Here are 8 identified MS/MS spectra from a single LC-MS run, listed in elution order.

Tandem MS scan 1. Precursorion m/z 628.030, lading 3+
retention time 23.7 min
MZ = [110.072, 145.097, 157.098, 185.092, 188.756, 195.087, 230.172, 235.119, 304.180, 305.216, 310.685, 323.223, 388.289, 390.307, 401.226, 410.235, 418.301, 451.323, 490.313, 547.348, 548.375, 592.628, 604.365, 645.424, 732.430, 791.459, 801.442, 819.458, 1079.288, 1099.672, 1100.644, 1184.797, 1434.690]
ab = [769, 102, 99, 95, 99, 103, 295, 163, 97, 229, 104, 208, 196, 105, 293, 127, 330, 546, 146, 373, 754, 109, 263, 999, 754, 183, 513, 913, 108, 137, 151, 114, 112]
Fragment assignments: 451.323 y1+ | 548.375 y2+ | 645.424 y3+ | 323.223 y3++ | 418.301 b1+ | 547.348 b2+ | 604.365 b3+ | 732.430 b4+ | 819.458 b5+ | 801.442 b5-H2O+ | 390.307 a1+ | 791.459 a5+ | 157.098 SP-CO internal | 185.092 SP internal | 235.119 PH internal | 110.072 Imm-H | 305.216 whole tag
Interpretation: [TMTpro]-LEGQSPPHSPPK[TMTpro] (0.99)

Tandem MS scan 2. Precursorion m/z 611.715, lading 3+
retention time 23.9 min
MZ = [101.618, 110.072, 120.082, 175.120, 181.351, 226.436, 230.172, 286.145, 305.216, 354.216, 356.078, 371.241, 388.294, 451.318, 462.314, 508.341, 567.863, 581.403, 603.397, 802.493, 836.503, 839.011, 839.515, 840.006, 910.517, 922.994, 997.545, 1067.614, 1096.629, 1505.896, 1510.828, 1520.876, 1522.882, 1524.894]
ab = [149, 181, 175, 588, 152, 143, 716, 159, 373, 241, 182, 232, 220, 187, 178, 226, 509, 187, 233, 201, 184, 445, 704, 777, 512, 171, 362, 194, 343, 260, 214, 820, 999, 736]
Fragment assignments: 175.120 y1+ | 371.241 y3+ | 910.517 y8+ | 997.545 y9+ | 1096.629 y10+ | 462.314 b3++ | 567.863 b5++ | 354.216 y3-NH3+ | 305.216 whole tag
Interpretation: [TMTpro]-K[TMTpro]VSPNVTQPVR (0.99)

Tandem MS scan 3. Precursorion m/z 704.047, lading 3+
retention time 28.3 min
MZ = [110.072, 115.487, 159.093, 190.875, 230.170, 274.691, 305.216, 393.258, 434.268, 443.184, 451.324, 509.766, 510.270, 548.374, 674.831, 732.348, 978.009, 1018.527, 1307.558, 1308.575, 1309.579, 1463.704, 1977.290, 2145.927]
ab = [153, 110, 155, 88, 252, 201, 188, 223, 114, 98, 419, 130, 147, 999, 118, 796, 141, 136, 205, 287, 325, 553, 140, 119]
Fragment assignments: 451.324 y1+ | 548.374 y2+ | 274.691 y2++ | 1018.527 b8+ | 509.766 b8++ | 674.831 b11++ | 1463.704 b12+ | 732.348 b12++ | 159.093 Imm-W | 305.216 whole tag | 510.270 b8++ isotope
Interpretation: [TMTpro]-GRGEGAGEWGSDVPK[TMTpro] (0.90)

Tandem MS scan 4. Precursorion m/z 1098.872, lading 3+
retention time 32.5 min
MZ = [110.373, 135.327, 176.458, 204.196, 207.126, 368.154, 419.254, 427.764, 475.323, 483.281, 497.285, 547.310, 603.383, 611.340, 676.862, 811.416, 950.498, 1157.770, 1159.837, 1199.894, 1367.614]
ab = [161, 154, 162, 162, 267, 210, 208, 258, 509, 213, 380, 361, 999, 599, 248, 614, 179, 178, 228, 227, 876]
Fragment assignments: 497.285 y5+ | 811.416 y8+ | 1367.614 y13+ | 475.323 b2+ | 603.383 b3+ | 419.254 b5++ | 483.281 b6++ | 547.310 b7++ | 611.340 b8++ | 676.862 b9++
Interpretation: [TMTpro]-AVQPHQQQMFGEELPESQDGEQPGPAR (0.90)

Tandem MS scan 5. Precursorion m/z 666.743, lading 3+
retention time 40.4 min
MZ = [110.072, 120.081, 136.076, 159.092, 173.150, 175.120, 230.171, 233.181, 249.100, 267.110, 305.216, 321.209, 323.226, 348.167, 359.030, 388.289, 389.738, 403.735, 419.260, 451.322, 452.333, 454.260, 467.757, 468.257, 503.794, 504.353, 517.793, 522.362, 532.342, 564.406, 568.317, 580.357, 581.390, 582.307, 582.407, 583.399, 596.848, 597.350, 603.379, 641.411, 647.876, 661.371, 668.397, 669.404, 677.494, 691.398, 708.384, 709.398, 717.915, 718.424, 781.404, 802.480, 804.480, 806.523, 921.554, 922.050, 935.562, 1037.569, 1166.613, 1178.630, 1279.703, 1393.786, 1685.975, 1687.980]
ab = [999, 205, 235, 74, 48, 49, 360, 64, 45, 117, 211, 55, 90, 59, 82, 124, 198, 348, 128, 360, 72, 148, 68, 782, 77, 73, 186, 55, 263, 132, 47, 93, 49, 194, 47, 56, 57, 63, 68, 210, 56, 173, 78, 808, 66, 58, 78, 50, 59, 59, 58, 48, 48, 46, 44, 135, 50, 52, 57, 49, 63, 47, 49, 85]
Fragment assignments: 451.322 y1+ | 564.406 y2+ | 677.494 y3+ | 806.523 y4+ | 596.848 b4++ | 661.371 b5++ | 717.915 b6++ | 709.398 b6-NH3++ | 136.076 Imm-Y | 305.216 whole tag | 597.350 b4++ isotope
Interpretation: [TMTpro]-K[TMTpro]YYEELLK[TMTpro] (0.90)

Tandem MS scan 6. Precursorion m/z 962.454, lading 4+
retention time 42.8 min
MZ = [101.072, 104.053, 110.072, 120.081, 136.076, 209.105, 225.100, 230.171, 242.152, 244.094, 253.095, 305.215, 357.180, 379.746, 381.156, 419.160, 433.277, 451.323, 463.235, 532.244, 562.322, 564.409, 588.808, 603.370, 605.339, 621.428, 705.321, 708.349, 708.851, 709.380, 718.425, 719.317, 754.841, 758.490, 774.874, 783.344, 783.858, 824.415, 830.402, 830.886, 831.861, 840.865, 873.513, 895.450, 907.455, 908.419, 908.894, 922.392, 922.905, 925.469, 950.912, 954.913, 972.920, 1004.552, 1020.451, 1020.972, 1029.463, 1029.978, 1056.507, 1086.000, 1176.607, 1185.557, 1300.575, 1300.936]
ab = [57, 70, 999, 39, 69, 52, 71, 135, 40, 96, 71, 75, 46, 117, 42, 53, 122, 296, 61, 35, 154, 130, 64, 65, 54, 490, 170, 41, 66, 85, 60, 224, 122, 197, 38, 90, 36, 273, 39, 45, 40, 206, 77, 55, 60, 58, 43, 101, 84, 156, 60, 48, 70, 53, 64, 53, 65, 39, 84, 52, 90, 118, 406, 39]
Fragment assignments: 451.323 y1+ | 564.409 y2+ | 621.428 y3+ | 758.490 y4+ | 379.746 y4++ | 873.513 y5+ | 1004.552 y6+ | 1176.607 y8+ | 588.808 y8++ | 774.874 y11++ | 895.450 y13++ | 433.277 b1+ | 562.322 b2+ | 709.380 b3+ | 824.415 b4+ | 925.469 b5+ | 1056.507 b6+ | 1185.557 b7+ | 1300.575 b8+ | 719.317 b9++ | 754.841 b10++ | 783.344 b11++ | 840.865 b12++ | 922.392 b13++ | 972.920 b14++ | 1029.463 b15++ | 1086.000 b16++ | 708.349 y10-H2O++ | 708.851 y10-NH3++ | 830.402 y12-NH3++ | 907.455 b5-H2O+ | 831.861 b12-H2O++ | 1020.451 b15-H2O++ | 209.105 HA internal | 225.100 DH-CO internal | 242.152 LQ internal | 244.094 QD internal | 253.095 DH internal | 357.180 LQD internal | 381.156 DHAG internal | 101.072 Imm-Q | 104.053 Imm-M | 110.072 Imm-H | 120.081 Imm-F | 136.076 Imm-Y | 305.215 whole tag
Interpretation: [TMTpro]-QEFDTMEDHAGDYTLLQDQEGDMDHGLK[TMTpro] (0.99)

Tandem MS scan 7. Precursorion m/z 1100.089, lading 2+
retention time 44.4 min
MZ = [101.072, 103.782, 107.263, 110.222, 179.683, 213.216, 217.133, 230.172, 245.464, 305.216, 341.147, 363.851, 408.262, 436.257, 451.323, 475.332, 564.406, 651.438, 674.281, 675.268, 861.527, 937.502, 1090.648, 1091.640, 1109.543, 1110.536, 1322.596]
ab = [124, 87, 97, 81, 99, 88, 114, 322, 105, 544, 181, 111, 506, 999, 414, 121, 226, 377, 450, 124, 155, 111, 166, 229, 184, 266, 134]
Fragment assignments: 451.323 y1+ | 564.406 y2+ | 651.438 y3+ | 1090.648 y7+ | 436.257 b1+ | 408.262 a1+ | 341.147 PDQ internal | 101.072 Imm-Q | 305.216 whole tag
Interpretation: [TMTpro]-MPFEGAGDPDQVSLK[TMTpro] (0.90)

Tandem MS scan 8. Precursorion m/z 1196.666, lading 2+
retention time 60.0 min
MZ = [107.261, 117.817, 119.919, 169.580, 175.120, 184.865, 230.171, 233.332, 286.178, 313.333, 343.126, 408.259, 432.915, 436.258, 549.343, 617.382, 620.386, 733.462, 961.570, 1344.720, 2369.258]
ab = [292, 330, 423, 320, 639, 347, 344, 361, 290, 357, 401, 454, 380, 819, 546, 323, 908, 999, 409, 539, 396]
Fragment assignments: 175.120 y1+ | 1344.720 y12+ | 436.258 b1+ | 549.343 b2+ | 620.386 b3+ | 733.462 b4+ | 961.570 b6+ | 408.259 a1+
Interpretation: [TMTpro]-MLALVESPESMILLGSIER (0.90)

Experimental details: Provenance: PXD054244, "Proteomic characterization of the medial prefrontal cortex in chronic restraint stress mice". Source organism: Mus musculus. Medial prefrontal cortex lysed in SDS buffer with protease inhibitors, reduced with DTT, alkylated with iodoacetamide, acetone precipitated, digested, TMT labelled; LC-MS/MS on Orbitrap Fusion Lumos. The sample: material: medial prefrontal cortex. Enzyme: trypsin. Which instrument? Orbitrap Fusion Lumos.